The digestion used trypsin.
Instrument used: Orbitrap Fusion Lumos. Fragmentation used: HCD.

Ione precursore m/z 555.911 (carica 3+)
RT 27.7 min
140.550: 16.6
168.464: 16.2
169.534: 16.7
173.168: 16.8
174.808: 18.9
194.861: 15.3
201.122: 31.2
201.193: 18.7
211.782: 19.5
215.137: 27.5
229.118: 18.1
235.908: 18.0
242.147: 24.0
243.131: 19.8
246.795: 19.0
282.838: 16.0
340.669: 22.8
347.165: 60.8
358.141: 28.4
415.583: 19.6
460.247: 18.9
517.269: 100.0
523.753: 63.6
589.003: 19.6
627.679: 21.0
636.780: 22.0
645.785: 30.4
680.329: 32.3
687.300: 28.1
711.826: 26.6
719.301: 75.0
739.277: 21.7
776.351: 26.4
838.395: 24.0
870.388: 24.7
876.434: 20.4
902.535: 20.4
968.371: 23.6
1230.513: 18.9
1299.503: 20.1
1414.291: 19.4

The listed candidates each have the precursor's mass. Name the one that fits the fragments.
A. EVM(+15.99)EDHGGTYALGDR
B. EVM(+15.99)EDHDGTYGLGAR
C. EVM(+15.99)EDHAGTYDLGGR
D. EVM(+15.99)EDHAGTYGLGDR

D fits best. Matched b and y ion counts: 6 for A, 4 for B, 8 for C and 10 for D.

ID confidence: firm
Peak annotations: 517.269 = y5, 719.301 = y13^2+, 523.753 = y10^2+, 347.165 = y3, 680.329 = y6, 201.122 = a2, 645.785 = y12^2+, 358.141 = b3-H2O, 687.300 = y13-CH4SO^2+, 838.395 = y8, 968.371 = b9-H2O, 340.669 = y6^2+, 636.780 = y12-H2O^2+, 460.247 = y4, 229.118 = b2